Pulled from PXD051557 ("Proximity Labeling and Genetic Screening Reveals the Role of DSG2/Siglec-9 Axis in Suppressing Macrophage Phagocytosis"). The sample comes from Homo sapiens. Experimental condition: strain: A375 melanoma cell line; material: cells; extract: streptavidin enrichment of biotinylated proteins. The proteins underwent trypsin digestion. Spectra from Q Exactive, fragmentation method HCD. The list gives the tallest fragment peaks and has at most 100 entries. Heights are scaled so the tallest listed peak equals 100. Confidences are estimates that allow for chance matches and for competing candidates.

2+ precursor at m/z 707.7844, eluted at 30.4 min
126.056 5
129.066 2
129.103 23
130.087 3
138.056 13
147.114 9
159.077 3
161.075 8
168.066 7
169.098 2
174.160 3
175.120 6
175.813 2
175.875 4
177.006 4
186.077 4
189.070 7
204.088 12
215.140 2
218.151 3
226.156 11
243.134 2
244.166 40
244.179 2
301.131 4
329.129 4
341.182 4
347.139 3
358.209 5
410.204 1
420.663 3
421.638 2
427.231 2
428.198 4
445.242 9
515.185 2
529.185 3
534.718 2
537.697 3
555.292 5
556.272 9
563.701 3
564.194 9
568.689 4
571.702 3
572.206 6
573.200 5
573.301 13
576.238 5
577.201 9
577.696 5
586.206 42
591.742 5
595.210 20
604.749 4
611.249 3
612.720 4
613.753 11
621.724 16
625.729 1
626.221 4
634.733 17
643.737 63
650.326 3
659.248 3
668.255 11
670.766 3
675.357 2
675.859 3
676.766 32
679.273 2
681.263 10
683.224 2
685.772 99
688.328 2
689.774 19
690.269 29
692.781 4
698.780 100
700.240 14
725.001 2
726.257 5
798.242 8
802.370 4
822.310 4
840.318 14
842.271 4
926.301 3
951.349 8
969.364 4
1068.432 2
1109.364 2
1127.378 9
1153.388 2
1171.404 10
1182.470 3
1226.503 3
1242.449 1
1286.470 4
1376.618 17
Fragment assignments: 129.103 (y1-18), 130.087 (y1-17), 147.114 (y1), 161.075 (a2), 189.070 (b2), 226.156 (y2-18), 244.166 (y2), 329.129 (b4-18), 341.182 (y3-17), 347.139 (b4), 358.209 (y3), 427.231 (y4-18), 428.198 (b5-18), 445.242 (y4), 534.718 (y10(2+)), 555.292 (y5-18), 556.272 (y5-17), 573.301 (y5), 576.238 (y11-18(2+)), 604.749 (y12-18(2+)), 613.753 (y12(2+)), 670.766 (y13-17(2+)), 679.273 (y13(2+)), 688.328 (y6), 698.780 (parent-18(2+)), 802.370 (y8), 842.271 (b9), 951.349 (y9-18), 969.364 (y9), 1068.432 (y10), 1153.388 (b12-18), 1171.404 (b12), 1226.503 (y12)
ID: GMGTVEGGDQSNPK and a calcium ion in place of two protons (+37.947 Da), position not fixed by the fragments
Posterior probability: 0.90
Protein match: Treacle protein (TCOF1, Q13428)
Residues: 1424-1437
Species: Homo sapiens